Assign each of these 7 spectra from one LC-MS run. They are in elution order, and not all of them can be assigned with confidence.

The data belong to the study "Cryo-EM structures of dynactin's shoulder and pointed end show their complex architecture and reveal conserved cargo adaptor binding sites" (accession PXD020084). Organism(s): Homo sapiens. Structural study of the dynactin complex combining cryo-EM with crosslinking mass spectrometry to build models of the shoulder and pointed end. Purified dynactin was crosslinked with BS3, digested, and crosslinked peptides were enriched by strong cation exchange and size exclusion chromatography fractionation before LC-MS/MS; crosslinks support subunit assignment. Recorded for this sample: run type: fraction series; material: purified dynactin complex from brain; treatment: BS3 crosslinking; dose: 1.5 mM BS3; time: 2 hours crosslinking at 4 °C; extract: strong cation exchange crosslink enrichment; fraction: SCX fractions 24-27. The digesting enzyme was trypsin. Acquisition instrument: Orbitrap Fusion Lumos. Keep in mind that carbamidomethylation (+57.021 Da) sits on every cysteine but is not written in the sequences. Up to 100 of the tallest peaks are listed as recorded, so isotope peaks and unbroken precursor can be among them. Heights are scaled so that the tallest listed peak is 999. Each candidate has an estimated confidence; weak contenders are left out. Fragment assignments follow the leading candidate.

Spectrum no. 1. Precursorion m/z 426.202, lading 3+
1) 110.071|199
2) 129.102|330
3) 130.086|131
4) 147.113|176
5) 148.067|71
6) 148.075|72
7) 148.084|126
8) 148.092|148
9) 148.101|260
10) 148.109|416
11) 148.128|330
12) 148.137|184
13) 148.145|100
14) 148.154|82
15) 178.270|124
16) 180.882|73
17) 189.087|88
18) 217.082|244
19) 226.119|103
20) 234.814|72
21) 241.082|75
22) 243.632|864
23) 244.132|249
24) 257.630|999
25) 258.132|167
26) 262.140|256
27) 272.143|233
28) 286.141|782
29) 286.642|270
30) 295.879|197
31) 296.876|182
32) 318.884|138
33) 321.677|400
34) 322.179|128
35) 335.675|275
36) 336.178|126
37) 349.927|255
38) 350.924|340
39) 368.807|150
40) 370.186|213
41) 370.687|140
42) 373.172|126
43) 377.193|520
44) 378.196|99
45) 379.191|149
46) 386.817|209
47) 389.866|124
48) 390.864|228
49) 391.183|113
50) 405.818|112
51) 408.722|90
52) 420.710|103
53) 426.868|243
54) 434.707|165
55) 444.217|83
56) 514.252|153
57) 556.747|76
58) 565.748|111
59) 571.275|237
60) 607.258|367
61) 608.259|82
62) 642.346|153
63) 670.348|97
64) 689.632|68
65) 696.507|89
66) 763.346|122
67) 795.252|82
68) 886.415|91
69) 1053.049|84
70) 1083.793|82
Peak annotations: y1 (147.113), y2 (262.140), y3 (391.183), y5 (607.258), y7 (763.346), b3 (377.193), b4 (514.252), b4^2 (257.630), b5 (571.275), b5^2 (286.141), b6 (670.348), b6^2 (335.675), b7^2 (379.191), b8 (886.415), b10^2 (565.748), y1-18 (129.102), y1-17 (130.086), y3-18 (373.172), b7-18^2 (370.186), b8-18^2 (434.707), b10-18^2 (556.747), a6 (642.346), int(SE-28) (189.087), int(SE) (217.082), H immonium (110.071), b4^2 iso1 (258.132), b5^2 iso1 (286.642), b6^2 iso1 (336.178), b7-18^2 iso1 (370.687), b3 iso1 (378.196), y5 iso1 (608.259)
Assignment: RYGHGVSEEDK (prob. 0.99)
Precursor neutral mass: 1275.584 Da

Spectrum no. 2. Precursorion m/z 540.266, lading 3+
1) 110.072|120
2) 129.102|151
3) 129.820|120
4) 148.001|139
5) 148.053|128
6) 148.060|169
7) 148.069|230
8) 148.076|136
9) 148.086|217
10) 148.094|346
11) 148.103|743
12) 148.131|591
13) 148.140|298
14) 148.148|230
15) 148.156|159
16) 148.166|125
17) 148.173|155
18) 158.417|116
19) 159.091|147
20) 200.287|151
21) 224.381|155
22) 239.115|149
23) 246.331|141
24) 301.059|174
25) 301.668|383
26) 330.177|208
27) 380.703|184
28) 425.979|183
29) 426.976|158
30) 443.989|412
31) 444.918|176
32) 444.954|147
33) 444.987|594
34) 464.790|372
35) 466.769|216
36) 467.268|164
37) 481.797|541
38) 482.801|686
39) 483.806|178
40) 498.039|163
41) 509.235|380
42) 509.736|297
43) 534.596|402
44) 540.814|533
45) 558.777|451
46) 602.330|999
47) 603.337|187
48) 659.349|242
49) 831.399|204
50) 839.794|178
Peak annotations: y5 (602.330), y5^2 (301.668), y6 (659.349), y6^2 (330.177), y8 (831.399), y1-18 (129.102), y5 iso1 (603.337)
Assignment: EEVVAM[Oxidation]IGDGPCVVK (prob. 0.60); or another sequence or form (prob. 0.40)
Precursor neutral mass: 1617.776 Da

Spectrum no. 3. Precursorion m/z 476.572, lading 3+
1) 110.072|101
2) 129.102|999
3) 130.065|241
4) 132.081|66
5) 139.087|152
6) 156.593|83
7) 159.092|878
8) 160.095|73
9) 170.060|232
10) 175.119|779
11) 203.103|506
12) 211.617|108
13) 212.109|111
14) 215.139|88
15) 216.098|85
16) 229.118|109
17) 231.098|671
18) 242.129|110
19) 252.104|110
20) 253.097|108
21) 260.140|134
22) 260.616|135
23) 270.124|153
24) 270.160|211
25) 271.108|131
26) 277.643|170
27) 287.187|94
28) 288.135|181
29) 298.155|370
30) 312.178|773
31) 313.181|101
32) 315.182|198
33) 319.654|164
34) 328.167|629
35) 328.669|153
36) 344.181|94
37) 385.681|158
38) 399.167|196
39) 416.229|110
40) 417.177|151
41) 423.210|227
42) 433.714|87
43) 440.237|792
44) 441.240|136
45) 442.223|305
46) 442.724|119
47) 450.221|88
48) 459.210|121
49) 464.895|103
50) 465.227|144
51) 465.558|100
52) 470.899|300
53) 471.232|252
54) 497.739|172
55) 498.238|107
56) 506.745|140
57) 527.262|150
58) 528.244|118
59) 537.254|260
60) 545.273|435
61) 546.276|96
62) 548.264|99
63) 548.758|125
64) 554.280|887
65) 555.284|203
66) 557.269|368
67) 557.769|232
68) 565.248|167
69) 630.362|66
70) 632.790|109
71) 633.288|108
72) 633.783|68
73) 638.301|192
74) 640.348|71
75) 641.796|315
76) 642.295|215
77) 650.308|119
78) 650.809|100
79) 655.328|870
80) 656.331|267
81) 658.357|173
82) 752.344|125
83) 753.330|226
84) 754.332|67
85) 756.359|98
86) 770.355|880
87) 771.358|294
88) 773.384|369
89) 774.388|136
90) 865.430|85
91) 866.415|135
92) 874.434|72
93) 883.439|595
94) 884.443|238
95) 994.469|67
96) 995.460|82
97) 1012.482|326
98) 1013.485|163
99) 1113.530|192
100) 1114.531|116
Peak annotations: y1 (175.119), y2 (312.178), y2^2 (156.593), y3 (440.237), y4 (554.280), y4^2 (277.643), y5 (655.328), y5^2 (328.167), y6 (770.355), y6^2 (385.681), y7 (883.439), y7^2 (442.223), y8 (1012.482), y8^2 (506.745), y9 (1113.530), y9^2 (557.269), y10^2 (650.308), b2 (315.182), b3 (416.229), b4 (545.273), b5 (658.357), b6 (773.384), b7 (874.434), y3-17 (423.210), y3-17^2 (212.109), y4-17 (537.254), y5-17 (638.301), y5-17^2 (319.654), y6-18 (752.344), y6-17 (753.330), y7-18 (865.430), y7-17 (866.415), y7-17^2 (433.714), y8-18 (994.469), y8-17 (995.460), y8-18^2 (497.739), y9-18^2 (548.264), y9-17^2 (548.758), y10-17^2 (641.796), b2-17 (298.155), b4-18 (527.262), b4-17 (528.244), b5-18 (640.348), b6-17 (756.359), a2 (287.187), a5 (630.362), precursor-17^3 (470.899), int(TE-28) (203.103), int(TN) (216.098), int(LD) (229.118), int(TE) (231.098), int(WT-28) (260.140), int(WT-18) (270.124), int(WT) (288.135), int(TEL) (344.181), int(WTE-18) (399.167), int(WTE) (417.177), int(TELD) (459.210), H immonium (110.072), W immonium (159.092), W immonium iso1 (160.095), y2 iso1 (313.181), y5^2 iso1 (328.669), y3 iso1 (441.240), y7^2 iso1 (442.724), precursor-17^3 iso1 (471.232), y8-18^2 iso1 (498.238), b4 iso1 (546.276), y4 iso1 (555.284), y9^2 iso1 (557.769), y10-17^2 iso1 (642.295), y10^2 iso1 (650.809), y5 iso1 (656.331), y6-17 iso1 (754.332), y6 iso1 (771.358), b6 iso1 (774.388), y7 iso1 (884.443), y8 iso1 (1013.485), y9 iso1 (1114.531)
Assignment: KWTELDTNQHR (prob. 0.99)
Precursor neutral mass: 1426.694 Da

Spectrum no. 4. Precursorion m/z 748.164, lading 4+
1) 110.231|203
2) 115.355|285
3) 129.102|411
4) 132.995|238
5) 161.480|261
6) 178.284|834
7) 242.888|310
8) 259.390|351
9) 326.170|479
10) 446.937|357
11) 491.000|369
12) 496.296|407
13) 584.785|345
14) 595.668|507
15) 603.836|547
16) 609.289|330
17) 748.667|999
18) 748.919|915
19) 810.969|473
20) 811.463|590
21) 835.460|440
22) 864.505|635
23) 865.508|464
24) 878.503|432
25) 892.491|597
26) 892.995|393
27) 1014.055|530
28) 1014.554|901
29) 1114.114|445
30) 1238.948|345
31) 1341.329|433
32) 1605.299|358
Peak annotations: y4 (496.296), y8 (864.505), y12^2 (603.836), y19^2 (1014.055), b6^2 (326.170), b8 (835.460), b15^2 (810.969), b16^2 (892.491), b15^2 iso1 (811.463), y8 iso1 (865.508), b16^2 iso1 (892.995), y19^2 iso1 (1014.554)
Assignment: RAHSAQIAKPIRPGHYPASSPTAVHAIR (prob. 0.90)
Precursor neutral mass: 2988.627 Da

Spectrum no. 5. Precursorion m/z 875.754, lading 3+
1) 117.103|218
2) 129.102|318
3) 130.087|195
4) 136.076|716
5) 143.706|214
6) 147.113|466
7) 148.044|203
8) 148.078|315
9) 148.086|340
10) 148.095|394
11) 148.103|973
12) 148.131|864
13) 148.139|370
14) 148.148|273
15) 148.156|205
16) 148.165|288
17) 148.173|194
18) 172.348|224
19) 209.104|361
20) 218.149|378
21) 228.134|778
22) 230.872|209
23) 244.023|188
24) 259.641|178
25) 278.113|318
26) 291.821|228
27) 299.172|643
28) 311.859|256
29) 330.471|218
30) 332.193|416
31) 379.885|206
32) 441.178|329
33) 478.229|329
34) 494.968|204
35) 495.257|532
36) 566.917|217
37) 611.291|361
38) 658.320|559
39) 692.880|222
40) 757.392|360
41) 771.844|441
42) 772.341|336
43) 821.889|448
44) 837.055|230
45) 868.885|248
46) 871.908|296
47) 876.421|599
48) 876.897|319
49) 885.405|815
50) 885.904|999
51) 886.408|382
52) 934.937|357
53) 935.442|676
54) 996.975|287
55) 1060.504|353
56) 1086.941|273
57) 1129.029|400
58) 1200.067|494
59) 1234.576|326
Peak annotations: y1 (147.113), y2 (218.149), y3 (332.193), y4 (495.257), y5 (658.320), y6 (757.392), b2 (228.134), b3 (299.172), b10^2 (611.291), b15^2 (885.405), b16^2 (934.937), y1-18 (129.102), y1-17 (130.087), y4-17 (478.229), int(YYN) (441.178), Y immonium (136.076), b15^2 iso1 (885.904), b15^2 iso2 (886.408), b16^2 iso1 (935.442)
Assignment: VQAAHQWREDFASNEVVYYNAK (prob. 0.90)
Precursor neutral mass: 2624.240 Da

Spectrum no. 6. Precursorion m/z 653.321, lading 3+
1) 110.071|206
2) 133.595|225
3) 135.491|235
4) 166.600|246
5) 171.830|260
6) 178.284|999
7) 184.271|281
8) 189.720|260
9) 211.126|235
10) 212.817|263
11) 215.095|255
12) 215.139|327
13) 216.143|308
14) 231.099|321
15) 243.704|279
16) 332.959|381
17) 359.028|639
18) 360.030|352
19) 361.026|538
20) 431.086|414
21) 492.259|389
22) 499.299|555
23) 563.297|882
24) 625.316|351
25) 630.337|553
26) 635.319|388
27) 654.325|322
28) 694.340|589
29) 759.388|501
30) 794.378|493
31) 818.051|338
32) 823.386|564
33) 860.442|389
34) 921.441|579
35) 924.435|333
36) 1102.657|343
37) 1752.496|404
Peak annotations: y4 (492.259), y5 (563.297), y6 (694.340), y7 (823.386), y8 (924.435), y14^2 (794.378), b8 (921.441), y5-64 (499.299), y6-64 (630.337), a2 (215.139), H immonium (110.071)
Assignment: ELQAHVDQITEMAAVM[Oxidation]R (prob. 0.90)
Precursor neutral mass: 1956.941 Da

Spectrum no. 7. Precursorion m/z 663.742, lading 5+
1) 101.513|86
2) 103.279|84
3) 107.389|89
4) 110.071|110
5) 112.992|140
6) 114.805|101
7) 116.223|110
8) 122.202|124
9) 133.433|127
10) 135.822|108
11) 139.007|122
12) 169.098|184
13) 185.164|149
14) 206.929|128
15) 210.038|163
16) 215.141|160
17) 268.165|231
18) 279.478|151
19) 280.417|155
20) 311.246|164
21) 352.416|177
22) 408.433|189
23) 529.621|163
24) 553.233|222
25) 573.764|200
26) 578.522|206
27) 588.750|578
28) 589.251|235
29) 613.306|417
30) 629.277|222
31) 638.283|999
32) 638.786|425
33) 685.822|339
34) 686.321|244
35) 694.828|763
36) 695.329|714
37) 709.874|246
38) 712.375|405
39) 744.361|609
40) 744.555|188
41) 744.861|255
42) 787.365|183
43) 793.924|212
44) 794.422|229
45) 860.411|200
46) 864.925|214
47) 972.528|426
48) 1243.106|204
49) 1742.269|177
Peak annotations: y5 (613.306), y6 (712.375), y8 (972.528), y12^2 (709.874), y14^2 (793.924), y14^3 (529.621), b9^2 (553.233), b10^2 (588.750), b11^2 (638.283), b12^2 (694.828), b13^2 (744.361), b15^2 (864.925), b11-18^2 (629.277), b12-18^2 (685.822), a2 (215.141), int(PA) (169.098), int(PAV) (268.165), H immonium (110.071), b10^2 iso1 (589.251), b11^2 iso1 (638.786), b12-18^2 iso1 (686.321), b12^2 iso1 (695.329), b13^2 iso1 (744.861), y14^2 iso1 (794.422)
Assignment: ELEESHDQHAVLVLQPAVEAFFLVHATER (prob. 0.90)
Precursor neutral mass: 3313.674 Da